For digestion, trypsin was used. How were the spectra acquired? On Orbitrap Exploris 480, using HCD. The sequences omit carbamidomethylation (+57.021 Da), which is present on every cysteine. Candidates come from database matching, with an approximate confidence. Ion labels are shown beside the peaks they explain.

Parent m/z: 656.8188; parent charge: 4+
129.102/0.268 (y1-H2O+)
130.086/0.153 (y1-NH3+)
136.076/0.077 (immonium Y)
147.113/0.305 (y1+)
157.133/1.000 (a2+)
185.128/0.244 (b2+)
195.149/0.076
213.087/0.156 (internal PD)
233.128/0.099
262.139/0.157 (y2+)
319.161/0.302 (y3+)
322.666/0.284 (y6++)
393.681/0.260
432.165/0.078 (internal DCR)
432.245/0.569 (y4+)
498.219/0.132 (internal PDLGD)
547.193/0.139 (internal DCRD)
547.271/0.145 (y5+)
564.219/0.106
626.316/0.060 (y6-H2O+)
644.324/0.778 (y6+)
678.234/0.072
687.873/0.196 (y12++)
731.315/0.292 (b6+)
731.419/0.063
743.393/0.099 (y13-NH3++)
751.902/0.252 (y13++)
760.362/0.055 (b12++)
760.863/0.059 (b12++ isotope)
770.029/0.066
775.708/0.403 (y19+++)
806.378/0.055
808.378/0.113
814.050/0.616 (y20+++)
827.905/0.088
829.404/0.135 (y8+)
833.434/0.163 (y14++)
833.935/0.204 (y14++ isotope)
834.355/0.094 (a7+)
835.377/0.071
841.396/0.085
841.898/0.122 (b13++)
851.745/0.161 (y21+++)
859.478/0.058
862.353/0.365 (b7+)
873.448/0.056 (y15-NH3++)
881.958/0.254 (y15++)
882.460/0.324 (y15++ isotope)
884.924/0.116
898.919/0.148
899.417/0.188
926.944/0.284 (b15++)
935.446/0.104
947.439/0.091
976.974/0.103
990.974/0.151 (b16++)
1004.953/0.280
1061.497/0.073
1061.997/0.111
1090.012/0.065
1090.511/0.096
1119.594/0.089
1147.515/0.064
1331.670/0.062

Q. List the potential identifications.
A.
1. ALDCRDMPYQLRYIGQPDLGDK [confident]

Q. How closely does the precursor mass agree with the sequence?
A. Expected m/z 656.8203; deviation -2.4 ppm.

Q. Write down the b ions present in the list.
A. b2, b6, b7, b12, b13, b15 and b16.